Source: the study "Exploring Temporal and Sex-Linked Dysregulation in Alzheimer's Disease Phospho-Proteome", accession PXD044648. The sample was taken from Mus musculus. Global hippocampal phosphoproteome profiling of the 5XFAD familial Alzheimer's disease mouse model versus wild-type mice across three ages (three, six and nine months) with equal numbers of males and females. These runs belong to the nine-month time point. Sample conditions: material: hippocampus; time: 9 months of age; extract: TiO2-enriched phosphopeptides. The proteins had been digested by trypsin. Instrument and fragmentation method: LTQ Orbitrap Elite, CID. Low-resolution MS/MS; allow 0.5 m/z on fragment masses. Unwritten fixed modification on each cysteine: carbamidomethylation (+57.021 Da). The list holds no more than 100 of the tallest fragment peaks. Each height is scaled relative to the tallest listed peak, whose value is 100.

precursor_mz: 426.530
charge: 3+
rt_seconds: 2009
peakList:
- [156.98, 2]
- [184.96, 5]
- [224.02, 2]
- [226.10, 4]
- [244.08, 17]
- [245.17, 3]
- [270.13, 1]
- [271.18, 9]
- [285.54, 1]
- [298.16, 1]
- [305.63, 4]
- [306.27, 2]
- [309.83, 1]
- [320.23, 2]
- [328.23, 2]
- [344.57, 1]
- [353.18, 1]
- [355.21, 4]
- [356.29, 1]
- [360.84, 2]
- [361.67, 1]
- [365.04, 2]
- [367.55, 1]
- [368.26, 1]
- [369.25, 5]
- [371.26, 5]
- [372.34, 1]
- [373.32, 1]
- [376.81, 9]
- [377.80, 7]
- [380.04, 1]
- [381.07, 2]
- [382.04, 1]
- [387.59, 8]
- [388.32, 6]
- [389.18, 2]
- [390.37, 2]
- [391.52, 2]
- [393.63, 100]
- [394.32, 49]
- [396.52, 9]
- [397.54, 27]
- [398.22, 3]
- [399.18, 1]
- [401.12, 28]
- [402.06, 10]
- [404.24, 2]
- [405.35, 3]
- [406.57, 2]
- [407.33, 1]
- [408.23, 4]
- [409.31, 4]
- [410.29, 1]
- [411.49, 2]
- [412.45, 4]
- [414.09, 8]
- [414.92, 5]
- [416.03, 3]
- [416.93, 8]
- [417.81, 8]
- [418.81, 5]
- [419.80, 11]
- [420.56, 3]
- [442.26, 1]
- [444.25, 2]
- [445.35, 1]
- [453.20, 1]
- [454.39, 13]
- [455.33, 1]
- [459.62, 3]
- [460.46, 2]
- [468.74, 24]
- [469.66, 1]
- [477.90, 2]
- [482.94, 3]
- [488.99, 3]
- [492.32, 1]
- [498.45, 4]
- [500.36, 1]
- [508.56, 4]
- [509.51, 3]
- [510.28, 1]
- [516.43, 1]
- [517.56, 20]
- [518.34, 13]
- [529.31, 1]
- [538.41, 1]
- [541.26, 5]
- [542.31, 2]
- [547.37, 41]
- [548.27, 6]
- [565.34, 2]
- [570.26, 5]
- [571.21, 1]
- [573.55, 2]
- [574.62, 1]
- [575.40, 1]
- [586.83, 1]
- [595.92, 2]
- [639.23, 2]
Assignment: SPGEAKS(+79.97)PAEPK
Est. probability: 0.99
Runners-up: none found
Modifications: phosphorylation on S7 | Chemical formula: C51H85N14O22P | Monoisotopic mass: 1276.5700 Da | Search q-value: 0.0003 | Taxon: Mus musculus | Precursor neutral mass: 1276.568 Da
Peak identities: 244.08 (y2); 271.18 (y5²⁺); 320.23 (b7-H3PO4²⁺); 371.26 (b4); 372.34 (b4 iso1); 393.63 (precursor-H3PO4³⁺); 397.54 (y11³⁺); 404.24 (b9-H3PO4²⁺); 454.39 (y8²⁺); 468.74 (b10-H3PO4²⁺); 517.56 (b11-H3PO4²⁺ or b10²⁺); 541.26 (y5); 542.31 (y5 iso1); 547.37 (y10²⁺); 570.26 (b6); 571.21 (b6 iso1)